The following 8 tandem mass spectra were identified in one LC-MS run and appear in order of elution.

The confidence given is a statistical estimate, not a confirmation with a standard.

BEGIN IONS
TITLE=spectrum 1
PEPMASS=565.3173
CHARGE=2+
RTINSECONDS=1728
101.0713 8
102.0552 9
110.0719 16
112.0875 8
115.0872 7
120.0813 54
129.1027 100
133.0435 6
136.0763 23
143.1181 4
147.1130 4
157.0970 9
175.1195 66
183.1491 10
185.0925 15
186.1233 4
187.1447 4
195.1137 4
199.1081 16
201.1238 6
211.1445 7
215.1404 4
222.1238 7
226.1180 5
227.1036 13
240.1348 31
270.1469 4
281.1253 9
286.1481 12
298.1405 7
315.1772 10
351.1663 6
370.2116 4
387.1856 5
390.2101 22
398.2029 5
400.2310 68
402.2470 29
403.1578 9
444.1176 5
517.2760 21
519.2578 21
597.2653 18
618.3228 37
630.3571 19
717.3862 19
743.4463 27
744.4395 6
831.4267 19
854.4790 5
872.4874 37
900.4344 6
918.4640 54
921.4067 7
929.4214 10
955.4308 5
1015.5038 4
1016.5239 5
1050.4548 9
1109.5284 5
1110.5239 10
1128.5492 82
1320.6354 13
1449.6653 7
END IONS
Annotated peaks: imm Q 101.0713; a1 102.0552; imm R-17 112.0875; y1 175.1195; b2-18 240.1348; y2-17 286.1481; b3 387.1856; y3 402.2470; y4 517.2760; y5 630.3571; y6 743.4463; y7-18 854.4790; y7 872.4874
Putative IDs:
  EKELLDVQR, 0.99
Modified residues: none
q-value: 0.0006
Residues the ladder does not order: E1-K2, V7-Q8

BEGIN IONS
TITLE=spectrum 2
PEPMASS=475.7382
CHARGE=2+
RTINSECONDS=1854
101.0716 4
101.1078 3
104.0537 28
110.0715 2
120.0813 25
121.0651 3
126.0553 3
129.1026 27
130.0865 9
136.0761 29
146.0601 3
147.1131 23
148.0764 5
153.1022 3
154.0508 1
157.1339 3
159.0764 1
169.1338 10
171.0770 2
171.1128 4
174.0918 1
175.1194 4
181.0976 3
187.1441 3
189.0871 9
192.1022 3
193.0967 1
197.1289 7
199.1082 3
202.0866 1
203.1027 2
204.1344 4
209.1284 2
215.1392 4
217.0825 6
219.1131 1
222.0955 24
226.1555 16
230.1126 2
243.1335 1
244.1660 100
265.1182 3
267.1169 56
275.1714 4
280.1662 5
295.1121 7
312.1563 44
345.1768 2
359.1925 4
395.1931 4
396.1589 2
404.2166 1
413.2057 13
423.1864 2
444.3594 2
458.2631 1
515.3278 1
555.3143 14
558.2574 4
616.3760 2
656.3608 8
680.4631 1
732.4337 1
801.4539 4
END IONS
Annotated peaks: imm K 101.1078; imm M 104.0537; y1-18 129.1026; y1-17 130.0865; imm Y 136.0761; y1 147.1131; PV-28 internal 169.1338; TP-28 internal 171.1128; TP-18 internal 181.0976; PV internal 197.1289; TP internal 199.1082; y2-18 226.1555; y2 244.1660; YT internal 265.1182; a2 267.1169; b2 295.1121; PVD internal 312.1563; y3 359.1925; b3 396.1589; TPVD internal 413.2057; y4 458.2631; y5 555.3143; y6 656.3608
Putative IDs:
  MYTPVDPK, 0.99
Modified residues: none
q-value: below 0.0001
Residues the ladder does not order: M1-Y2

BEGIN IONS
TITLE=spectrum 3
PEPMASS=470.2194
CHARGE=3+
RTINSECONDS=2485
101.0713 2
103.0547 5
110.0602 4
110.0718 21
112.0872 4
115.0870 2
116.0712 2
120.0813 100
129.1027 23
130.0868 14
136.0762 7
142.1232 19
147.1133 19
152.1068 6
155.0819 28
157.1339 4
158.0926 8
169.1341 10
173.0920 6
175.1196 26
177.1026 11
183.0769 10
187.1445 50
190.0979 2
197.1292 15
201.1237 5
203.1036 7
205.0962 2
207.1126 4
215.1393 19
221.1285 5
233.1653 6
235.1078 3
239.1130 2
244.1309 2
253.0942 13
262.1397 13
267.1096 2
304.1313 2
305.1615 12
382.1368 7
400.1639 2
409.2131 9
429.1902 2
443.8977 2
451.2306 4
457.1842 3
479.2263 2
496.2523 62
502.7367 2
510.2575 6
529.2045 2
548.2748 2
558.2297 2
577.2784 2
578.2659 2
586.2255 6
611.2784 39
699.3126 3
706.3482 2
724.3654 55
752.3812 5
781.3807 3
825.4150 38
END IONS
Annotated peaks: imm H 110.0718; imm F 120.0813; y1-18 129.1027; y1-17 130.0868; y1 147.1133; a2 173.0920; b2-18 183.0769; y2-18 244.1309; y2 262.1397; DHE internal 382.1368; FDH internal 400.1639; y3 409.2131; GFDH internal 457.1842; y8^2 502.7367; y4 510.2575; FDHE internal 529.2045; y6 752.3812
Putative IDs:
  EAGFDHEITFDK, 0.99
Modified residues: none
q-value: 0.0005
Residues the ladder does not order: E1-F4, D5-H6, E7-I8
Another precursor seems to contribute: ITLDSSFR, 2+, precursor 469.75. Ions: y1 175.1196; b2 215.1393; y4 496.2523; y5 611.2784; y6 724.3654; y7 825.4150

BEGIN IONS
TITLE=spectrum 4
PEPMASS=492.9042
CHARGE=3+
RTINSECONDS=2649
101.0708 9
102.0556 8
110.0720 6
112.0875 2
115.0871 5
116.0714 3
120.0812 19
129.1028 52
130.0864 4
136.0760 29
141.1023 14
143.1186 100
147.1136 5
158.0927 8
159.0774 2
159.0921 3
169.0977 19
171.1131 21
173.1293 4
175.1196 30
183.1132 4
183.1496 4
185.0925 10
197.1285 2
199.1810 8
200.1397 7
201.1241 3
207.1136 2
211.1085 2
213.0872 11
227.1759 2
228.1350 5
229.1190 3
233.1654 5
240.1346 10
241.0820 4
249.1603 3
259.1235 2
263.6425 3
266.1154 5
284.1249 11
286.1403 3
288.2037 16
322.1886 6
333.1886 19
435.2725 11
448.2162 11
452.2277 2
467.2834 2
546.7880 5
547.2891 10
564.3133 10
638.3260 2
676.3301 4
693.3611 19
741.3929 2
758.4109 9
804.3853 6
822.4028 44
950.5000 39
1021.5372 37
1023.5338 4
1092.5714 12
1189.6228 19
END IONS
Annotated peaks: imm Q 101.0708; imm E 102.0556; imm R-17 112.0875; y1-17 158.0927; imm W 159.0921; y1 175.1196; a2 200.1397; b2-17 211.1085; b2 228.1350; y3 333.1886; y4 448.2162; y5 547.2891; y6 676.3301; y7 804.3853
Putative IDs:
  VQGWMAQEVDGTR, 0.90
Modified residues: none
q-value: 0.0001
Residues the ladder does not order: V1-Q2, G3-A6, G11-T12
Another precursor seems to contribute: GIDPAAKEEELFR, 3+, precursor 492.26. Ions: b2 171.1131; b3 286.1403; y2 322.1886; y3 435.2725; y4 564.3133; y5 693.3611; y6 822.4028; y7 950.5000; y8 1021.5372; y9 1092.5714; y10 1189.6228

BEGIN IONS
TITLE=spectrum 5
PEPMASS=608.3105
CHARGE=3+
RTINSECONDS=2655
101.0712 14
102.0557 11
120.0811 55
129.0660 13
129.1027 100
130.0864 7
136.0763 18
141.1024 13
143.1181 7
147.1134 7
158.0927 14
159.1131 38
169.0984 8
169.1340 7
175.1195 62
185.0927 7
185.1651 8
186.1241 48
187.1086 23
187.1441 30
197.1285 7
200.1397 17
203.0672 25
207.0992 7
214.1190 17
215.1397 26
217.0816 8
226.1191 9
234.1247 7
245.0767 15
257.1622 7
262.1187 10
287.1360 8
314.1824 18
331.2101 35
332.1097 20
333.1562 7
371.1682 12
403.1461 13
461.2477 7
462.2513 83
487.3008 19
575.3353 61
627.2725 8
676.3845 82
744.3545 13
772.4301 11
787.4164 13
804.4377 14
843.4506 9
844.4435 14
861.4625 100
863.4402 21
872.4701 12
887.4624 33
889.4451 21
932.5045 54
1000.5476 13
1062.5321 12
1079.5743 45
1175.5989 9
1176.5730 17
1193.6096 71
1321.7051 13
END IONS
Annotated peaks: imm Q 101.0712; imm E 102.0557; imm F 120.0811; AG internal 129.0660; y1-17 158.0927; a2 159.1131; b2-18 169.0984; y1 175.1195; b2 187.1086; TL-28 internal 187.1441; TL-18 internal 197.1285; AK internal 200.1397; SD internal 203.0672; TL internal 215.1397; DE-28 internal 217.0816; NF-28 internal 234.1247; DE internal 245.0767; y2-17 257.1622; NF internal 262.1187; GQT internal 287.1360; y3-17 314.1824; y3 331.2101; SDE internal 332.1097; NFA internal 333.1562; SDEA internal 403.1461; y4 462.2513; y5 575.3353; y6 676.3845; b7 744.3545; y7-17 787.4164; y7 804.4377; y8-18 843.4506; y8-17 844.4435; y8 861.4625; y9 932.5045; y10-17 1062.5321; y10 1079.5743; y11-18 1175.5989; y11 1193.6096; y12 1321.7051
Putative IDs:
  VSDEAKNFAGQTLMGVR, 0.99
Modified residues: none
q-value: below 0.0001
Residues the ladder does not order: V1-S2, D3-A5, G15-V16

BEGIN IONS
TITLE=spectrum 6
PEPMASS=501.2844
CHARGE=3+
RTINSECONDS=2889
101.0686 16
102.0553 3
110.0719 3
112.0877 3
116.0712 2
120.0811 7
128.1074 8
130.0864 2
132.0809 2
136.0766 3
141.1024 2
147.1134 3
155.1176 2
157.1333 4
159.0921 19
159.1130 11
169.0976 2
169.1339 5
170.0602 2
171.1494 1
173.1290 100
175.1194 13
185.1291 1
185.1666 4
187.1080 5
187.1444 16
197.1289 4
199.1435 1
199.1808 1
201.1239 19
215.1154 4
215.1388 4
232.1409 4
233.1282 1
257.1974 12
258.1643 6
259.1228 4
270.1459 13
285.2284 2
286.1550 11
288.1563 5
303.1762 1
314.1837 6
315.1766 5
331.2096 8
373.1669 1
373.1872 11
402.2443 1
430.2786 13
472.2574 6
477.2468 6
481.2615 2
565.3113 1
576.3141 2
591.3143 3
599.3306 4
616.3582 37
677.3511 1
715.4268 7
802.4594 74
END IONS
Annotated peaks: imm R-17 112.0877; y1 175.1194; a2 187.1444; b2-18 197.1289; b2 215.1388; y4 477.2468; y5 576.3141; y6 677.3511
Putative IDs:
  TLAQGLQLTVTSNR, 0.90
Modified residues: none
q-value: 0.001
Residues the ladder does not order: T1-L2, A3-L8, T11-N13
Another precursor seems to contribute: TVSVWVVGR, 2+, precursor 501.79. Ions: b2 201.1239; y2 232.1409; b3 288.1563; y3 331.2096; y4 430.2786; y5 616.3582; y6 715.4268; y7 802.4594

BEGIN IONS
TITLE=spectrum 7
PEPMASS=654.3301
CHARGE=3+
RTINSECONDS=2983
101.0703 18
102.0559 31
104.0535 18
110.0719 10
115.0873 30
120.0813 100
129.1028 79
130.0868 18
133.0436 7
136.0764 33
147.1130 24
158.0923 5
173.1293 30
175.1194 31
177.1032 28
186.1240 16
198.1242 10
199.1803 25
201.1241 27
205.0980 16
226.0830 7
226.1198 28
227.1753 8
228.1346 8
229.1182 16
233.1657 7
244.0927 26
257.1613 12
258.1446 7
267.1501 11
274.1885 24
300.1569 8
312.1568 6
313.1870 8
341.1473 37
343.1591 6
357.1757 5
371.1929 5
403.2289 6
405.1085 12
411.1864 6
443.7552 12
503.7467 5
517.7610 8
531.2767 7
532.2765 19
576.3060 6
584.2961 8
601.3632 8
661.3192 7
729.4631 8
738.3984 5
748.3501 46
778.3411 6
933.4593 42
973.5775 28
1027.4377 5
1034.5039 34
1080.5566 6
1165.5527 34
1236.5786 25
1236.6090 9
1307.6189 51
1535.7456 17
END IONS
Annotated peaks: imm Q 101.0703; imm E 102.0559; imm M 104.0535; y1-17 158.0923; a2 173.1293; y1 175.1194; b2 201.1241; y2-17 257.1613; y2 274.1885; DIA internal 300.1569; PQD internal 341.1473; QDI internal 357.1757; DIAA internal 371.1929; y3 403.2289; y9^2 517.7610; y4 532.2765; y5 661.3192; y6 748.3501; y8 933.4593; y9 1034.5039; y10 1165.5527; y11 1236.5786; y12 1307.6189; y14 1535.7456
Putative IDs:
  LSPQDIAAMTGKSEEEVR, 0.99
Modified residues: none
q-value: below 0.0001
Residues the ladder does not order: L1-S2, P3-Q4, D5-I6, G11-K12

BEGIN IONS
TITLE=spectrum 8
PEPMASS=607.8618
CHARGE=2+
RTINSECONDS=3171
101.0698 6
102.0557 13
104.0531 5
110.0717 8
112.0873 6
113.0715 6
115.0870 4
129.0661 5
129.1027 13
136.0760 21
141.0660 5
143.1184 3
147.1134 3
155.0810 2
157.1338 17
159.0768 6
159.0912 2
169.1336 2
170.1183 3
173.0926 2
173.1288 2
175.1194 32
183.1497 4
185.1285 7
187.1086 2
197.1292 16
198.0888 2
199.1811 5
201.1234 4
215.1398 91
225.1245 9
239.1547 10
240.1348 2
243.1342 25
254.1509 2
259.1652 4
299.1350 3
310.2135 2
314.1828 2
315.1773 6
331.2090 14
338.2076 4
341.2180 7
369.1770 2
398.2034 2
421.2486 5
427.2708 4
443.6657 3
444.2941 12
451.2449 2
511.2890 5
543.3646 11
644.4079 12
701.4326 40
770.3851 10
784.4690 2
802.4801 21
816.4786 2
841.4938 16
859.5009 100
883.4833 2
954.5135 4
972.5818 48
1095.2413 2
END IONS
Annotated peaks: a1 102.0557; imm R-17 112.0873; GT-18 internal 141.0660; GT internal 159.0768; TV-28 internal 173.1288; y1 175.1194; TV internal 201.1234; a2 215.1398; b2-18 225.1245; b2 243.1342; y3-17 314.1828; y3 331.2090; b3-18 338.2076; y9-18^2 421.2486; y4-17 427.2708; y4 444.2941; y5 543.3646; y6 644.4079; y7 701.4326; y8-18 784.4690; y8 802.4801; y9-18 841.4938; y9 859.5009; y10 972.5818
Putative IDs:
  ELLGTGTVLGVR, 0.99
Modified residues: none
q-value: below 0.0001
Residues the ladder does not order: E1-L2, G10-V11

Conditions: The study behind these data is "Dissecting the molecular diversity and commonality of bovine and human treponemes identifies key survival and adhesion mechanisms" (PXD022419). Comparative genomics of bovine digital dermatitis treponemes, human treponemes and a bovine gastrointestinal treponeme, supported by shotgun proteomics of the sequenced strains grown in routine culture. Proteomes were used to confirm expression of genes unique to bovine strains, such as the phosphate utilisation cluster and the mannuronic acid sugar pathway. Experimental condition: material: cell pellet. Proteins were cut into peptides with trypsin. Instrument = Q Exactive.